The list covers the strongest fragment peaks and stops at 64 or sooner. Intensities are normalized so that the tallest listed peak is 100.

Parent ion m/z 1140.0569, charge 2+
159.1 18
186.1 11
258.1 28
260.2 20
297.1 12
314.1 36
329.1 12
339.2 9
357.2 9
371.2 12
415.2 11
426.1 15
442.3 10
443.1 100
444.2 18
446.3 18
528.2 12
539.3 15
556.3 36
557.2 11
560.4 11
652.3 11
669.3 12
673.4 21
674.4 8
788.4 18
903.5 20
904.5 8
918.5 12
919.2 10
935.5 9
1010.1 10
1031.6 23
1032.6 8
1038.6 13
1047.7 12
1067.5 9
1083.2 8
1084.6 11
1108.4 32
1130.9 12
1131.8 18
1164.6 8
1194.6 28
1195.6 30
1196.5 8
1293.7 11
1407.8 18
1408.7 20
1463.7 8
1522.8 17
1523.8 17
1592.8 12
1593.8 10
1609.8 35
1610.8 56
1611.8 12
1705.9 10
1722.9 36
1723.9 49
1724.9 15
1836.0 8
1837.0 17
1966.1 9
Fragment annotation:
260.2 → y2+ +LK
446.3 → y3+ +W
560.4 → y4+ +N
673.4 → y5+ +L
788.4 → y6+ +D
903.5 → y7+ +D
1031.6 → y8+ +K
1194.6 → y9+ +Y
1293.7 → y10+ +V
1408.7 → y11+ +N[+0.9840]
1523.8 → y12+ +D
1610.8 → y13+ +S
1723.9 → y14+ +L
1837.0 → y15+ +I
1966.1 → y16+ +E
1047.7 → y17++ +Q
1083.2 → y18++ +A
186.1 → b2+ +NA
314.1 → b3+ +Q
443.1 → b4+ +E
556.3 → b5+ +I
669.3 → b6+ +L
1592.8 → y13-H2O+
1705.9 → y14-H2O+
1038.6 → y17-H2O++
297.1 → b3-NH3+
426.1 → b4-NH3+
539.3 → b5-NH3+
652.3 → b6-NH3+
1067.5 → b10-H2O+
415.2 → a4+
528.2 → a5+
1463.7 → a13+
1130.9 → parent-H2O++
159.1 → immonium W
444.2 → b4+ 13C
557.2 → b5+ 13C
674.4 → y5+ 13C
904.5 → y7+ 13C
1032.6 → y8+ 13C
1611.8 → y13+ 13C
1724.9 → y14+ 13C
Possible identities:
1) NAQEILSDN[+0.9840]VYKDDLNWLK | medium, 70%
Measured neutral mass: 2278.099 Da

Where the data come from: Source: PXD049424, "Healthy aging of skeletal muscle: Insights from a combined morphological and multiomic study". Sample source (organism): Homo sapiens. Sample conditions: material: skeletal muscle biopsy; clinical group: healthy (no neuromuscular disorder); extract: whole tissue protein lysate, tryptic digest. Protease: trypsin. Fragmentation by HCD; spectra measured on Orbitrap Fusion Lumos. Low-resolution MS/MS; allow 0.5 m/z on fragment masses.